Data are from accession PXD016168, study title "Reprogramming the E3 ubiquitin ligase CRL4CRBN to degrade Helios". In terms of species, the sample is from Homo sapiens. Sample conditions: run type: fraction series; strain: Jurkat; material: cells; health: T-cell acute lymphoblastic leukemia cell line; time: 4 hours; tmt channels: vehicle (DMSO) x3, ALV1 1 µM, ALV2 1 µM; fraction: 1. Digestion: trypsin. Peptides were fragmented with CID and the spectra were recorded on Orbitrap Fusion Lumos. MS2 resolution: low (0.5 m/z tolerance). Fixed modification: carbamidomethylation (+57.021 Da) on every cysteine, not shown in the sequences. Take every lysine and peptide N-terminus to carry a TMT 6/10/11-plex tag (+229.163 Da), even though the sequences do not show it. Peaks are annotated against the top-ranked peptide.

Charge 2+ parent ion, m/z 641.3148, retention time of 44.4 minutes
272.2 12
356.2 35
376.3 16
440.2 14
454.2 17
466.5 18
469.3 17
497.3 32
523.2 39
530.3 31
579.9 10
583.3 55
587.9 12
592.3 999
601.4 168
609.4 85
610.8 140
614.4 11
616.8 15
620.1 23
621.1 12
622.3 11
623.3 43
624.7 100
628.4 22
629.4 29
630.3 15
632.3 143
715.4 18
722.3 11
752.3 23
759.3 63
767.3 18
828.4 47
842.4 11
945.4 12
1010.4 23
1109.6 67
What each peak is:
272.2: y2+
497.3: y5+
628.4: y6+
828.4: y8+
1010.4: b8+
356.2: b2-H3PO4+
469.3: b3-H3PO4+
767.3: b5-H2O+
592.3: parent-H3PO4++
632.3: parent-H2O++
Assignment: GS(ph)LSMGPAPR [98%]
PTMs: phosphorylation on S2
Molecular formula: C48[13C]4H90N14[15N]O18PS
Theoretical neutral mass: 1280.6151 Da
Precursor error: -0.1 ppm
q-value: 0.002
From protein: RAS protein activator like-3 (RASAL3, Q86YV0)
Taxon: Homo sapiens